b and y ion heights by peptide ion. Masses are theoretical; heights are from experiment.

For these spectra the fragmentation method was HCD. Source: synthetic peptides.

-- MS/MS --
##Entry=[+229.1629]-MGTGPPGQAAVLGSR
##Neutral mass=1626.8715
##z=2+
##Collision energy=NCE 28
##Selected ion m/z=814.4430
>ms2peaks
<mz>175.119</mz><i>69</i> [y1]
<mz>319.172</mz><i>12</i> [y3]
<mz>361.211</mz><i>100</i> [b1]
<mz>418.232</mz><i>28</i> [b2]
<mz>432.257</mz><i>18</i> [y4]
<mz>519.280</mz><i>49</i> [b3]
<mz>526.796</mz><i>19</i> [y11^2+]
<mz>576.301</mz><i>63</i> [b4]
<mz>955.532</mz><i>26</i> [y10]
<mz>1052.585</mz><i>36</i> [y11]
<mz>1097.561</mz><i>21</i> [b10]
<mz>1109.606</mz><i>38</i> [y12]
<mz>1196.630</mz><i>24</i> [b11]
<mz>1210.654</mz><i>15</i> [y13]
<mz>1309.714</mz><i>11</i> [b12]

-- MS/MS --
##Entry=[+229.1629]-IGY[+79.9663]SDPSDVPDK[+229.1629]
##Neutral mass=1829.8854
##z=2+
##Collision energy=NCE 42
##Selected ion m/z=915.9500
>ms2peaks
<mz>343.254</mz><i>40</i> [b1]
<mz>376.276</mz><i>100</i> [y1]
<mz>400.276</mz><i>23</i> [b2]
<mz>491.303</mz><i>6</i> [y2]
<mz>588.355</mz><i>77</i> [y3]
<mz>643.305</mz><i>11</i> [b3]
<mz>687.424</mz><i>23</i> [y4]
<mz>730.337</mz><i>5</i> [b4]
<mz>802.451</mz><i>3</i> [y5]
<mz>845.364</mz><i>50</i> [b5]
<mz>889.483</mz><i>2</i> [y6]
<mz>986.536</mz><i>13</i> [y7]
<mz>1144.476</mz><i>14</i> [b8]
<mz>1243.545</mz><i>1</i> [b9]

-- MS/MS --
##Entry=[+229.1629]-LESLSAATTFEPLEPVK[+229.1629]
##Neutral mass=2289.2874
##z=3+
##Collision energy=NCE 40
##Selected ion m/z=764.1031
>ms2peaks
<mz>286.702</mz><i>5</i> [y3^2+]
<mz>343.254</mz><i>10</i> [b1]
<mz>376.276</mz><i>62</i> [y1]
<mz>472.297</mz><i>16</i> [b2]
<mz>475.344</mz><i>13</i> [y2]
<mz>559.329</mz><i>18</i> [b3]
<mz>572.397</mz><i>100</i> [y3]
<mz>672.413</mz><i>23</i> [b4]
<mz>701.440</mz><i>16</i> [y4]
<mz>759.445</mz><i>38</i> [b5]
<mz>814.524</mz><i>6</i> [y5]
<mz>830.482</mz><i>31</i> [b6]
<mz>901.519</mz><i>25</i> [b7]
<mz>911.576</mz><i>18</i> [y6]
<mz>1002.567</mz><i>7</i> [b8]
<mz>1103.615</mz><i>3</i> [b9]

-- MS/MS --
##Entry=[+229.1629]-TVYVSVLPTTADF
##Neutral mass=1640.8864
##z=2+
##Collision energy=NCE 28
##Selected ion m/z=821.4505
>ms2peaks
<mz>166.086</mz><i>2</i> [y1]
<mz>281.113</mz><i>7</i> [y2]
<mz>430.286</mz><i>4</i> [b2]
<mz>453.198</mz><i>3</i> [y4]
<mz>593.350</mz><i>4</i> [b3]
<mz>651.298</mz><i>43</i> [y6]
<mz>692.418</mz><i>10</i> [b4]
<mz>764.383</mz><i>10</i> [y7]
<mz>779.450</mz><i>12</i> [b5]
<mz>878.518</mz><i>38</i> [b6]
<mz>991.603</mz><i>100</i> [b7]
<mz>1189.703</mz><i>3</i> [b9]
<mz>1290.751</mz><i>1</i> [b10]

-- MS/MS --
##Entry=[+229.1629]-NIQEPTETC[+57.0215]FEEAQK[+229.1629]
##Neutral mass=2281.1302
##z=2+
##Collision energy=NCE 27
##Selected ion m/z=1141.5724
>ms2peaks
<mz>344.213</mz><i>26</i> [b1]
<mz>376.276</mz><i>28</i> [y1]
<mz>457.297</mz><i>40</i> [b2]
<mz>504.334</mz><i>16</i> [y2]
<mz>575.371</mz><i>22</i> [y3]
<mz>585.356</mz><i>38</i> [b3]
<mz>704.414</mz><i>15</i> [y4]
<mz>714.398</mz><i>100</i> [b4]
<mz>784.877</mz><i>3</i> [y11^2+]
<mz>811.451</mz><i>3</i> [b5]
<mz>833.457</mz><i>7</i> [y5]
<mz>849.398</mz><i>2</i> [y12^2+]
<mz>912.499</mz><i>5</i> [b6]
<mz>969.969</mz><i>3</i> [y14^2+]
<mz>980.525</mz><i>5</i> [y6]
<mz>1041.541</mz><i>13</i> [b7]
<mz>1241.603</mz><i>12</i> [y8]
<mz>1302.620</mz><i>2</i> [b9]
<mz>1370.646</mz><i>4</i> [y9]
<mz>1449.688</mz><i>1</i> [b10]
<mz>1568.746</mz><i>28</i> [y11]
<mz>1578.731</mz><i>3</i> [b11]
<mz>1697.789</mz><i>5</i> [y12]
<mz>1707.773</mz><i>2</i> [b12]
<mz>1825.848</mz><i>3</i> [y13]

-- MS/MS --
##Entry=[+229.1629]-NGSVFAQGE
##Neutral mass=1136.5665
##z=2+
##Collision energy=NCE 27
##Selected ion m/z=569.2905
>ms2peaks
<mz>148.060</mz><i>13</i> [y1]
<mz>205.082</mz><i>33</i> [y2]
<mz>333.140</mz><i>13</i> [y3]
<mz>344.213</mz><i>2</i> [b1]
<mz>404.178</mz><i>7</i> [y4]
<mz>488.267</mz><i>13</i> [b3]
<mz>587.335</mz><i>100</i> [b4]
<mz>734.403</mz><i>98</i> [b5]
<mz>805.441</mz><i>60</i> [b6]
<mz>933.499</mz><i>39</i> [b7]
<mz>990.521</mz><i>4</i> [b8]

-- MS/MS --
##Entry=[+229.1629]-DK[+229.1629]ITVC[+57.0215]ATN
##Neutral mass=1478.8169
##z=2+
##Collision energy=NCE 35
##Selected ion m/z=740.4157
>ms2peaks
<mz>133.061</mz><i>14</i> [y1]
<mz>234.108</mz><i>13</i> [y2]
<mz>345.197</mz><i>23</i> [b1]
<mz>458.797</mz><i>57</i> [b4^2+]
<mz>465.176</mz><i>3</i> [y4]
<mz>508.331</mz><i>44</i> [b5^2+]
<mz>588.347</mz><i>100</i> [b6^2+]
<mz>623.865</mz><i>44</i> [b7^2+]
<mz>674.389</mz><i>28</i> [b8^2+]
<mz>702.455</mz><i>7</i> [b2]
<mz>815.539</mz><i>7</i> [b3]
<mz>916.587</mz><i>10</i> [b4]
<mz>1015.655</mz><i>8</i> [b5]
<mz>1135.634</mz><i>2</i> [y8]
<mz>1175.686</mz><i>3</i> [b6]
<mz>1246.723</mz><i>2</i> [b7]

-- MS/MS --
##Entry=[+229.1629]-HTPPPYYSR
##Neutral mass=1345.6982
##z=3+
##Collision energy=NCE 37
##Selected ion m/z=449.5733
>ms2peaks
<mz>175.119</mz><i>27</i> [y1]
<mz>184.118</mz><i>10</i> [b1^2+]
<mz>234.642</mz><i>6</i> [b2^2+]
<mz>262.151</mz><i>3</i> [y2]
<mz>283.168</mz><i>4</i> [b3^2+]
<mz>331.695</mz><i>1</i> [b4^2+]
<mz>343.169</mz><i>7</i> [y5^2+]
<mz>367.229</mz><i>35</i> [b1]
<mz>391.695</mz><i>12</i> [y6^2+]
<mz>425.214</mz><i>7</i> [y3]
<mz>468.277</mz><i>31</i> [b2]
<mz>565.330</mz><i>1</i> [b3]
<mz>588.278</mz><i>23</i> [y4]
<mz>685.330</mz><i>100</i> [y5]
<mz>782.383</mz><i>40</i> [y6]
<mz>879.436</mz><i>4</i> [y7]

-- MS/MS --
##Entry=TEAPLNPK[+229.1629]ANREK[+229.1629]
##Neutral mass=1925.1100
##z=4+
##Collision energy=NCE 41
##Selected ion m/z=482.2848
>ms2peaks
<mz>231.098</mz><i>46</i> [b2]
<mz>302.135</mz><i>4</i> [b3]
<mz>376.276</mz><i>10</i> [y1]
<mz>434.275</mz><i>25</i> [y7^3+]
<mz>472.289</mz><i>30</i> [y8^3+]
<mz>505.318</mz><i>7</i> [y2]
<mz>509.984</mz><i>30</i> [y9^3+]
<mz>542.335</mz><i>100</i> [y10^3+]
<mz>566.014</mz><i>77</i> [y11^3+]
<mz>609.028</mz><i>4</i> [y12^3+]
<mz>650.909</mz><i>11</i> [y7^2+]
<mz>707.930</mz><i>11</i> [y8^2+]
<mz>764.472</mz><i>6</i> [y9^2+]

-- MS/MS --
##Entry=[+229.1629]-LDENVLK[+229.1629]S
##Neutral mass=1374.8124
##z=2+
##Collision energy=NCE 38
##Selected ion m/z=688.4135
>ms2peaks
<mz>343.254</mz><i>45</i> [b1]
<mz>458.281</mz><i>100</i> [b2]
<mz>463.308</mz><i>63</i> [y2]
<mz>576.392</mz><i>51</i> [y3]
<mz>587.324</mz><i>33</i> [b3]
<mz>635.892</mz><i>90</i> [b7^2+]
<mz>675.460</mz><i>20</i> [y4]
<mz>701.367</mz><i>66</i> [b4]
<mz>789.503</mz><i>24</i> [y5]
<mz>800.435</mz><i>62</i> [b5]
<mz>913.519</mz><i>43</i> [b6]
<mz>918.546</mz><i>34</i> [y6]
<mz>1033.573</mz><i>33</i> [y7]

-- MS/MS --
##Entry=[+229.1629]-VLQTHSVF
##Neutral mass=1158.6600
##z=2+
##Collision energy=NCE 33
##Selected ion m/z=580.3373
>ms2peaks
<mz>166.086</mz><i>2</i> [y1]
<mz>265.155</mz><i>2</i> [y2]
<mz>329.239</mz><i>4</i> [b1]
<mz>404.748</mz><i>47</i> [b5^2+]
<mz>442.323</mz><i>4</i> [b2]
<mz>448.264</mz><i>100</i> [b6^2+]
<mz>497.798</mz><i>17</i> [b7^2+]
<mz>570.381</mz><i>14</i> [b3]
<mz>590.293</mz><i>1</i> [y5]
<mz>671.429</mz><i>31</i> [b4]
<mz>808.488</mz><i>6</i> [b5]
<mz>895.520</mz><i>2</i> [b6]

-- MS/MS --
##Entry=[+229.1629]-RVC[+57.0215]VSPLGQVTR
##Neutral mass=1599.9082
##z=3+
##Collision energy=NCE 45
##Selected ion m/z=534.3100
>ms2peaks
<mz>175.119</mz><i>100</i> [y1]
<mz>193.639</mz><i>32</i> [b1^2+]
<mz>243.174</mz><i>4</i> [b2^2+]
<mz>276.167</mz><i>21</i> [y2]
<mz>323.189</mz><i>34</i> [b3^2+]
<mz>372.723</mz><i>9</i> [b4^2+]
<mz>375.235</mz><i>13</i> [y3]
<mz>385.730</mz><i>3</i> [y7^2+]
<mz>386.271</mz><i>13</i> [b1]
<mz>416.239</mz><i>58</i> [b5^2+]
<mz>464.765</mz><i>20</i> [b6^2+]
<mz>485.340</mz><i>31</i> [b2]
<mz>503.294</mz><i>8</i> [y4]
<mz>521.307</mz><i>28</i> [b7^2+]
<mz>549.818</mz><i>33</i> [b8^2+]
<mz>560.315</mz><i>93</i> [y5]
<mz>613.847</mz><i>17</i> [b9^2+]
<mz>645.370</mz><i>12</i> [b3]
<mz>673.399</mz><i>56</i> [y6]
<mz>744.439</mz><i>7</i> [b4]
<mz>770.452</mz><i>76</i> [y7]
<mz>831.471</mz><i>20</i> [b5]
<mz>857.484</mz><i>28</i> [y8]
<mz>956.552</mz><i>7</i> [y9]
<mz>1041.608</mz><i>6</i> [b7]
<mz>1098.629</mz><i>15</i> [b8]
<mz>1116.583</mz><i>7</i> [y10]
<mz>1215.651</mz><i>7</i> [y11]
<mz>1226.688</mz><i>4</i> [b9]